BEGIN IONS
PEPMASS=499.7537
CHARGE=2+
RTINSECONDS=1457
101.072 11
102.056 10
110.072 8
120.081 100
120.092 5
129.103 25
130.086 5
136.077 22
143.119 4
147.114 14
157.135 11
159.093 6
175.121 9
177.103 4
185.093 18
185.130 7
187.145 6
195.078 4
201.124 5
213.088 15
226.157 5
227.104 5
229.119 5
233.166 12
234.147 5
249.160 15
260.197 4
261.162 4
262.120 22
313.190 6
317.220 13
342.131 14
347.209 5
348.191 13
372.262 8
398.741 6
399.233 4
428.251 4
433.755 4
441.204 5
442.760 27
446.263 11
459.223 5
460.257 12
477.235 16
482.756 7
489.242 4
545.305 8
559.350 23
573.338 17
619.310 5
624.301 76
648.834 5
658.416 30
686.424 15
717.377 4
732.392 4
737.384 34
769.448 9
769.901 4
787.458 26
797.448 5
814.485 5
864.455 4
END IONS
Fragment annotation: y(1) +K = 147.114; y(2) +S = 234.147; y(3) +N = 348.191; y(4) +E = 477.235; y(5) +F = 624.301; y(6) +L = 737.384; b(3) +GGF = 262.120; y(1)-H2O = 129.103; y(1)-NH3 = 130.086; y(4)-H2O = 459.223; Imm-E = 102.056; Imm-F = 120.081
Putative peptide: GGFLFENSK, 99%
Mods: none
Chemical formula: C46H67N11O14
Calculated monoisotopic mass: 997.4869 Da
Mass error: +6.0 ppm
Cleavages seen: 6 of 8
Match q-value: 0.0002
Protein: FAD dependent oxidoreductase (DEACI_2803, A0A8S0W4I1)
Observed mass: 997.493 Da
Order not shown by the fragments: G1-F3
Probable co-eluting peptide: ALQILGVER [z=2] - y(1) = 175.121; b(2) = 185.130; b(3) = 313.190; y(4) = 460.257; y(5) = 573.338; y(6) = 686.424; y(7) = 814.485

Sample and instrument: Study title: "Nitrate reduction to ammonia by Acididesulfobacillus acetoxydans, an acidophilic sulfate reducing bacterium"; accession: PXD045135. The analysed material came from Acididesulfobacillus acetoxydans. Sample conditions: strain: DSM 29876; material: cells; medium: anoxic basal medium with glycerol and yeast extract; time: mid-exponential phase; treatment: nitrate as electron acceptor (20 mM nitrate). Digestion was done with trypsin. Data were collected with HCD fragmentation on Orbitrap Exploris 480.